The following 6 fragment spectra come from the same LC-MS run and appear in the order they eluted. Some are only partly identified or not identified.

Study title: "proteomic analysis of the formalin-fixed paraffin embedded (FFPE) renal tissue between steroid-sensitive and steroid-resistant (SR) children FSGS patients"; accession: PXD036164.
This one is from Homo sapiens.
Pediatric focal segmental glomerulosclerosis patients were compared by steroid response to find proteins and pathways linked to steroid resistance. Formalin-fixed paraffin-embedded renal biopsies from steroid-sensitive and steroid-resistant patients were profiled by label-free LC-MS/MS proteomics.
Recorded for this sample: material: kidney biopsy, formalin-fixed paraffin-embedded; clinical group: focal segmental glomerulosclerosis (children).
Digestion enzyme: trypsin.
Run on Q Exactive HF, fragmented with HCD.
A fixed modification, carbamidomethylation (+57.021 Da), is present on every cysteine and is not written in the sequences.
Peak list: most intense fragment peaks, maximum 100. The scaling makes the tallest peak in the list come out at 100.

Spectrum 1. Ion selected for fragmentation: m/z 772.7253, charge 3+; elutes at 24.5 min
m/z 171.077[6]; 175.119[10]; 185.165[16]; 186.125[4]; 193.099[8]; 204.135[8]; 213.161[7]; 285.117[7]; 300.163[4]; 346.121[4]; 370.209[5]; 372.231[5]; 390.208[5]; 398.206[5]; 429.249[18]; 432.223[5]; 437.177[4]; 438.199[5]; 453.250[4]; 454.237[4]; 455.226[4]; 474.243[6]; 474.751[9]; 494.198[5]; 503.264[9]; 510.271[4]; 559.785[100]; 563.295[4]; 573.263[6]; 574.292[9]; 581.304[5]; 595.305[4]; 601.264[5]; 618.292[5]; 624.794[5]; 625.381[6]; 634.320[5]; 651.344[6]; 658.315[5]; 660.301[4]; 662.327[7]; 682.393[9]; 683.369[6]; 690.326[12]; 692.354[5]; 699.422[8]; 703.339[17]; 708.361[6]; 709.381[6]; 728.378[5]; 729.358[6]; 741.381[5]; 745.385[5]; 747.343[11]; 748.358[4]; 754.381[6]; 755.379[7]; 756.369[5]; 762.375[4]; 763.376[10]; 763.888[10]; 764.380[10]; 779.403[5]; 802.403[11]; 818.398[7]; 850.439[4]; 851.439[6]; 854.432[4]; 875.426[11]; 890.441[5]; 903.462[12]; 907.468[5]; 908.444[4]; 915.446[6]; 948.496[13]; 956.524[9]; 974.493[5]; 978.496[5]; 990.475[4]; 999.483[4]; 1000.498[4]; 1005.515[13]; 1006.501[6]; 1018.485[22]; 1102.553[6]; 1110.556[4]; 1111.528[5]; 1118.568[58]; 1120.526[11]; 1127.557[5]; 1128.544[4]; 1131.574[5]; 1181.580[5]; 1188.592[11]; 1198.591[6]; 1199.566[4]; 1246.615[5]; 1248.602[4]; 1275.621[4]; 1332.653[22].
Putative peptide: GYP(+15.99)GNIGPVGAAGAP(+15.99)GP(+15.99)H(+15.99)GPVGPAGK (very low)
Labelled peaks:
mz,ion
559.785,y12++
1118.568,y12
429.249,y5
1005.515,y11
948.496,y10
764.380,y18-NH3++
474.751,y10++
503.264,y11++
682.393,y8
193.099,a2
204.135,y2
1198.591,b14
398.206,internal P(+15.99)GNI
618.292,b6
372.231,y4
1246.615,y14
601.264,b6-NH3
1127.557,b13
1181.580,b14-NH3
494.198,internal P(+15.99)GP(+15.99)H(+15.99)G
455.226,internal P(+15.99)GNIG
999.483,b11
186.125,y2-H2O
453.250,internal PVGAAG
595.305,y13++

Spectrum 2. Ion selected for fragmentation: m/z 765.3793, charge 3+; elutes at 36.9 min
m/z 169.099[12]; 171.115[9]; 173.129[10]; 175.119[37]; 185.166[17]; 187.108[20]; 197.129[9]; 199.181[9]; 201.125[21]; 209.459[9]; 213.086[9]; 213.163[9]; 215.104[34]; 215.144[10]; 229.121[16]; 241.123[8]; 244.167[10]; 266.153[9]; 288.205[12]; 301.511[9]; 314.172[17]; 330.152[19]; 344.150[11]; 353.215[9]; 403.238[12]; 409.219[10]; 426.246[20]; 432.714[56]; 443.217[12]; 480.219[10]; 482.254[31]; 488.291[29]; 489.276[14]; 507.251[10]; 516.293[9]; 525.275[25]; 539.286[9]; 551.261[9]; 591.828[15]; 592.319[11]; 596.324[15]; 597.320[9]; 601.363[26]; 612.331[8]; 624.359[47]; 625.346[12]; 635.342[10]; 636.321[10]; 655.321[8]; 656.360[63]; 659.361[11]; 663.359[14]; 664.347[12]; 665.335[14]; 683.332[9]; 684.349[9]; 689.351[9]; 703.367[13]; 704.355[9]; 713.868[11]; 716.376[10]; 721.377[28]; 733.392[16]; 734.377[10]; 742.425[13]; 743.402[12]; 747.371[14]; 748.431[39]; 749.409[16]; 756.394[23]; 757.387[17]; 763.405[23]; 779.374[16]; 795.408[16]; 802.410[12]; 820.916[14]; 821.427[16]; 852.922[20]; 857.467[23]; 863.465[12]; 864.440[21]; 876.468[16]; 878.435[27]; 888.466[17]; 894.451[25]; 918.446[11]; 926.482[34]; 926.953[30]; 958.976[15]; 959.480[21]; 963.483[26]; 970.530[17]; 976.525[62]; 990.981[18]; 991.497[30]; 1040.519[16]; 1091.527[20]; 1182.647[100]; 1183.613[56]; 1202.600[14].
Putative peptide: VDVEFDYDGPLM(+15.99)K(+14.02)TEVPGPR (very low); VDVEFDYDGPLM(+15.99)KTE(+14.02)VPGPR (very low)
Localization is not certain.
Labelled peaks, assuming the first:
mz,ion
656.360,y12++
624.359,y12-CH4SO++
175.119,y1
215.104,b2
763.405,y14-CH4SO++
959.480,y17-CH4SO++ 13C
187.108,a2
852.922,y15++
426.246,y4
990.981,y17++
314.172,b3
795.408,y14++
1040.519,y18++
958.976,y17-CH4SO++
820.916,y15-CH4SO++
443.217,b4
713.868,y13++
409.219,y4-NH3

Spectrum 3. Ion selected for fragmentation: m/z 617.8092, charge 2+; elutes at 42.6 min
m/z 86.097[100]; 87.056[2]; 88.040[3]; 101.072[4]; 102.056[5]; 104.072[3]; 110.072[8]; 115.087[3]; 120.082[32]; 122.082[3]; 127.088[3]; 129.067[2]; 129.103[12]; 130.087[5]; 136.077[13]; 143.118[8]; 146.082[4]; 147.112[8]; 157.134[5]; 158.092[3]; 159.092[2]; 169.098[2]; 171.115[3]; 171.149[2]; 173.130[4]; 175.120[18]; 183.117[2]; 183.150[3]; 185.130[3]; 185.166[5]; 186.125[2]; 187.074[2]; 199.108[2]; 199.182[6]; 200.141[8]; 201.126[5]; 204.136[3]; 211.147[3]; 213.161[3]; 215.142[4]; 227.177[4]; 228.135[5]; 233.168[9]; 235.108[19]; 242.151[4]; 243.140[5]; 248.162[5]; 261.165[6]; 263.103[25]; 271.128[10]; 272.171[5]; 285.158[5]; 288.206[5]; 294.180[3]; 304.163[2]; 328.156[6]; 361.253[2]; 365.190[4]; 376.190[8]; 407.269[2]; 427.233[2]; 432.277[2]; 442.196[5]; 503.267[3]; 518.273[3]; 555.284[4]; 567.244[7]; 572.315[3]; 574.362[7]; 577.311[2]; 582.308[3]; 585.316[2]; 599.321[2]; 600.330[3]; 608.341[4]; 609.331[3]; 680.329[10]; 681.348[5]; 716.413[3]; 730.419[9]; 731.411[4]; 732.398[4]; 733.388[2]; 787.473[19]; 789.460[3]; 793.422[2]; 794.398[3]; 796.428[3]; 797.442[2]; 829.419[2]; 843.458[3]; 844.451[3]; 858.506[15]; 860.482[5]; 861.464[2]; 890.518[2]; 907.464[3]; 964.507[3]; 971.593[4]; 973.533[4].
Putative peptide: (+27.99)-EIGNIISDAM(+15.99)K (medium)
Labelled peaks:
mz,ion
86.097,imm L/I
129.103,y1-H2O
271.128,b2
680.329,y6
147.112,y1
567.244,y5
328.156,b3
102.056,imm E
442.196,b4
130.087,y1-NH3
243.140,a2
285.158,internal IGN
555.284,b5
365.190,y3
843.458,y8-CH4SO
88.040,imm D
907.464,y8
793.422,y7
87.056,imm N

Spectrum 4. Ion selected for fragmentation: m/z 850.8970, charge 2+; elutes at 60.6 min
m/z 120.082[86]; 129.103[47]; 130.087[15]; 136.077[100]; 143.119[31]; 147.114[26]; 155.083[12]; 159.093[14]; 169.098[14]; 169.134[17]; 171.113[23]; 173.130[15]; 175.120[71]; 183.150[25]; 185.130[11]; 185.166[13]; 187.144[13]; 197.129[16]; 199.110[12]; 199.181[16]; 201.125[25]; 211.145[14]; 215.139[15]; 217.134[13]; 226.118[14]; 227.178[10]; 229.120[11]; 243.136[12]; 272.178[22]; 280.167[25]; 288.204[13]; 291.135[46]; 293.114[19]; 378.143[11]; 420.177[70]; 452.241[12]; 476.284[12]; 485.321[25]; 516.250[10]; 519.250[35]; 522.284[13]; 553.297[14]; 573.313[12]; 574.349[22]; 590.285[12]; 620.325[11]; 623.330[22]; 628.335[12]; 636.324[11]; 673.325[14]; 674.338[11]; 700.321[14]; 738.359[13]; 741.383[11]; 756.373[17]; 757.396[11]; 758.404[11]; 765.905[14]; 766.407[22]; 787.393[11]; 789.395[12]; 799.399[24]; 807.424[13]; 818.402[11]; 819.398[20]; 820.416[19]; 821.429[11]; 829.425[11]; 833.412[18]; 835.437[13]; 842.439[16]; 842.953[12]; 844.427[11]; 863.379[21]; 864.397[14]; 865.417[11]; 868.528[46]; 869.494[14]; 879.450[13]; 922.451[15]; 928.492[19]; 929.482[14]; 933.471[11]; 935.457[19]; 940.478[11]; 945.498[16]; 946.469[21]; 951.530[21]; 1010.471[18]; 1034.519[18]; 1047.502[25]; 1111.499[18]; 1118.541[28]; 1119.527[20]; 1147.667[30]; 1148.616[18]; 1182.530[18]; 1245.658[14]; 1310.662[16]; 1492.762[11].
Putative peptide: (+27.99)-VYEVATFYTM(+15.99)YNR (fairly high)
Labelled peaks:
mz,ion
136.077,imm Y
120.082,imm F
175.120,y1
420.177,b3
291.135,b2
519.250,b4
1047.502,y8-CH4SO
863.379,y6
1111.499,y8
1182.530,y9
673.325,b6-H2O
700.321,y5
590.285,b5

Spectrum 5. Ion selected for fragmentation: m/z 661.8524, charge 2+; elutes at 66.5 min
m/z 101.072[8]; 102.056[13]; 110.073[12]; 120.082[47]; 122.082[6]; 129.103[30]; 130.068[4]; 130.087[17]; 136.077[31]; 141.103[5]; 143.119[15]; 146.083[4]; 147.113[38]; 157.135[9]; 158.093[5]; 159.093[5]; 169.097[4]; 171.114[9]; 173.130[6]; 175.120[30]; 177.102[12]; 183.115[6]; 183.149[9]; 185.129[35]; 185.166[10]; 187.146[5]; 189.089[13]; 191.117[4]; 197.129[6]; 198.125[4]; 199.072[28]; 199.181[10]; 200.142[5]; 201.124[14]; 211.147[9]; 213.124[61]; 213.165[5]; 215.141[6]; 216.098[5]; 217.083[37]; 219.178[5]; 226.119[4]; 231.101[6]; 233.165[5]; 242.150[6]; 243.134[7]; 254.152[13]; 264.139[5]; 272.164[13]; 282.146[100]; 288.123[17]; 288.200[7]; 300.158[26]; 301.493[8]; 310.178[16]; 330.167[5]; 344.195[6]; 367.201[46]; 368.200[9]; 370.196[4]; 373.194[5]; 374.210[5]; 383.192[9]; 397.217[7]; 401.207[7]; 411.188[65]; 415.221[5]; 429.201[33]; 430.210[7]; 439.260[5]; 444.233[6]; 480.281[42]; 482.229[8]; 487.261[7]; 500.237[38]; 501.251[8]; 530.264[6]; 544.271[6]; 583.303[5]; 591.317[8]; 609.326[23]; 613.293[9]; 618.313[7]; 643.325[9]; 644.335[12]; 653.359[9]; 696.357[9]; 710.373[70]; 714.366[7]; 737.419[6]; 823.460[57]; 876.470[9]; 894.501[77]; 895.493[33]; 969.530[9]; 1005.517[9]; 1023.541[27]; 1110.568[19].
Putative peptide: (+27.99)-ALSEALTELGYK (fairly high)
Labelled peaks:
mz,ion
282.146,b3-H2O
894.501,y8
710.373,y6
411.188,b4-H2O
213.124,b2
823.460,y7
367.201,y3
480.281,y4
147.113,y1
500.237,b5
217.083,internal SE
185.129,a2
429.201,b4
136.077,imm Y
129.103,y1-H2O
199.072,internal SE-H2O
1023.541,y9
300.158,b3
609.326,y5
1110.568,y10
288.123,internal SEA
130.087,y1-NH3
310.178,y2
143.119,internal LG-CO
201.124,internal LS
102.056,imm E
189.089,internal SE-CO
272.164,a3
1005.517,y9-H2O
696.357,b7-H2O
171.114,internal LG
591.317,y5-H2O
482.229,b5-H2O
714.366,b7
401.207,a4
243.134,internal EL
197.129,internal LT-H2O
183.115,internal LS-H2O
215.141,internal LT
173.130,internal LS-CO
330.167,internal LSE
187.146,internal LT-CO
415.221,internal EALT

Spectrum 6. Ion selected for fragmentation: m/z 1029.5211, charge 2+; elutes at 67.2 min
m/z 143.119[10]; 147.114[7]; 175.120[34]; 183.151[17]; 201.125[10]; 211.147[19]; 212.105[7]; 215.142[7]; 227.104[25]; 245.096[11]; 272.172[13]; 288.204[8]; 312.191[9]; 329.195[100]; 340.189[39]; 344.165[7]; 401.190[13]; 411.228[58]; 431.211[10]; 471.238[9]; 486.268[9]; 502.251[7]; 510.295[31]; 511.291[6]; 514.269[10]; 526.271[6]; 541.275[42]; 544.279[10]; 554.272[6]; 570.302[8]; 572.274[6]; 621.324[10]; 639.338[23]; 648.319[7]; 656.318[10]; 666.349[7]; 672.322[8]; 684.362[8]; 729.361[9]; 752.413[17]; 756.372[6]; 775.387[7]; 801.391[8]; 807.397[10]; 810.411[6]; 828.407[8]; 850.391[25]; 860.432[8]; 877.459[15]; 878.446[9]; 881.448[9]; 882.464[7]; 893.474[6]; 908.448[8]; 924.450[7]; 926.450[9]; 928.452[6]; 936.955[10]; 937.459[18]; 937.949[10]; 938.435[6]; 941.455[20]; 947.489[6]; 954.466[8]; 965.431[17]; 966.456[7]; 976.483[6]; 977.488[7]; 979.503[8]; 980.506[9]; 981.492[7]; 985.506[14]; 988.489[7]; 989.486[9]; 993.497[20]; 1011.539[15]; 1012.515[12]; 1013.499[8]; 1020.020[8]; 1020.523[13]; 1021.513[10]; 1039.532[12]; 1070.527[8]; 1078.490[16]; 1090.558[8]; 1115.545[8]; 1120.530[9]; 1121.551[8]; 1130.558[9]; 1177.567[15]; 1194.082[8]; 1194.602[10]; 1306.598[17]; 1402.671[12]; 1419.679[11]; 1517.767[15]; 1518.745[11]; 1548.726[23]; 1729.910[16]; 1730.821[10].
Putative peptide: (+27.99)-TPLAVELEVLDGHDPDPGR (fairly high)
Labelled peaks:
mz,ion
329.195,y3
411.228,b4
541.275,y5
340.189,b3
175.120,y1
510.295,b5
227.104,b2
850.391,y8
639.338,b6
1548.726,y14
211.147,internal PL
183.151,internal PL-CO
752.413,b7
1306.598,y12
965.431,y9
1078.490,y10
1517.767,b14
1177.567,y11
1020.523,parent-H2O++
1402.671,y13-NH3
1419.679,y13
621.324,b6-H2O
881.448,b8
312.191,a3